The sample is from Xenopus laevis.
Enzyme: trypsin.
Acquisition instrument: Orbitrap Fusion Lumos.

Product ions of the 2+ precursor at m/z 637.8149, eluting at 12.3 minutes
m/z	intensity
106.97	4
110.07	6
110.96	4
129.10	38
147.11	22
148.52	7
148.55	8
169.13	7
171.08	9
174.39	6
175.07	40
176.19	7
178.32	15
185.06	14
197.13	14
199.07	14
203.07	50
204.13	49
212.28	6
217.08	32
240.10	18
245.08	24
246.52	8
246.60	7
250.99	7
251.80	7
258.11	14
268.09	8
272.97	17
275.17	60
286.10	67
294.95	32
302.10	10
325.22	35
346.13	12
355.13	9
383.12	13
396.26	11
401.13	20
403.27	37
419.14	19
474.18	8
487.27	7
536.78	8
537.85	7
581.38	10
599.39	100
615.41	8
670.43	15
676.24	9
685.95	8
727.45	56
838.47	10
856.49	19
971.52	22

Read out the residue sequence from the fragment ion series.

Precursor m/z 637.8149 at 2+ works out to 1273.615 Da neutral mass.

y ladder as read from the C-terminus, with water plus a proton (19.018) as the base:
y1 147.11: +128.09 = K
y2 204.13: +57.02 = G
y3 275.17: +71.04 = A
y4 403.27: +128.10 = K
y6 599.39: +196.12 = a mass that would fit P + V
y7 670.43: +71.04 = A
y8 727.45: +57.02 = G
y9 856.49: +129.04 = E
y10 971.52: +115.03 = D
Step from the last y ion to MH+: 303.10 = residues not identified by this step

Beginning at a proton (1.007), read the b ions from the N-terminus:
b2 203.07: +202.06 = a mass that would fit A + M, or D + S
b4 419.14: +216.07 = a mass that would fit D + T, or E + S
b ion 676.24: +257.10 = a mass that would fit A + W, or C(+57.02) + P, or E + Q

Given the precursor mass, the b ion at 203.07 and the y ion at 971.52 break bonds that are 101.04 apart: T

The steps fix <gap 202.06>TDEGA<gap 196.12>KAGK, where a mass stands for residues that they leave open.

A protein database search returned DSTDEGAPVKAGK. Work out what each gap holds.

DS weighs 202.059, for the gap of 202.06.
PV weighs 196.121, for the gap of 196.12.
The peptide's calculated mass is 1273.615 Da.

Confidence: very high, 99%
Peak identities:
147.11	y1
204.13	y2
275.17	y3
403.27	y4
599.39	y6
670.43	y7
727.45	y8
856.49	y9
971.52	y10
536.78	y11(2+)
203.07	b2
419.14	b4
676.24	b7
129.10	y1-18
185.06	b2-18
286.10	b3-18
401.13	b4-18
175.07	a2
169.13	PV-28 internal
197.13	PV internal
199.07	TD-18 internal
217.08	TD internal
240.10	EGA-18 internal
245.08	DE internal
258.11	EGA internal
302.10	DEG internal
325.22	PVK internal
346.13	TDE internal
396.26	APVK internal